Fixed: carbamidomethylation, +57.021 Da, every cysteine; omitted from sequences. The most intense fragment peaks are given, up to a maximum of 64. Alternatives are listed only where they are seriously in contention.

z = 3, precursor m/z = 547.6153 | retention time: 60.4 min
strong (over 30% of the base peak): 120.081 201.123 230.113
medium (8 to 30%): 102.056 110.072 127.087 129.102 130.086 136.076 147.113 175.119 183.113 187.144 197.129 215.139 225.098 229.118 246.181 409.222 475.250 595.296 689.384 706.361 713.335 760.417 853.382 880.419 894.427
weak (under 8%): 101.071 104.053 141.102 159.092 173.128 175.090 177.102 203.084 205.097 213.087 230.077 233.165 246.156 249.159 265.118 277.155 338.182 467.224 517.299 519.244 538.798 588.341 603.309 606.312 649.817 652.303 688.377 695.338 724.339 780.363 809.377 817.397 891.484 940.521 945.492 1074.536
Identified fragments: {"y_1 +K": 147.113, "y_8": 1074.536, "y_9²⁺ +H": 606.312, "y_10²⁺ +S": 649.817, "b_6": 695.338, "y_1-H2O": 129.102, "y_1-NH3": 130.086, "y_2-NH3": 277.155, "Imm-M": 104.053, "Imm-H": 110.072, "Imm-F": 120.081}
Leading candidate: KVDSHQHQKMQFK
Chance of being right: 85%
Also possible: -
Molecular formula: C71H113N23O20S
Theoretical neutral mass: 1639.8253 Da
Error: -0.7 ppm
Matched intensity: 18%
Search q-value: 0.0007
Species: Homo sapiens
Measured neutral mass: 1639.824 Da
Residues the ladder does not order: K1-D3, H7-F12

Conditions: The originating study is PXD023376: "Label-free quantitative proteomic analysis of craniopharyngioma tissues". The sample originates from Homo sapiens. Conditions of this sample: material: tumor tissue; clinical group: papillary craniopharyngioma. Protein cleavage by trypsin. Fragment spectra were generated by HCD and measured on Q Exactive Plus.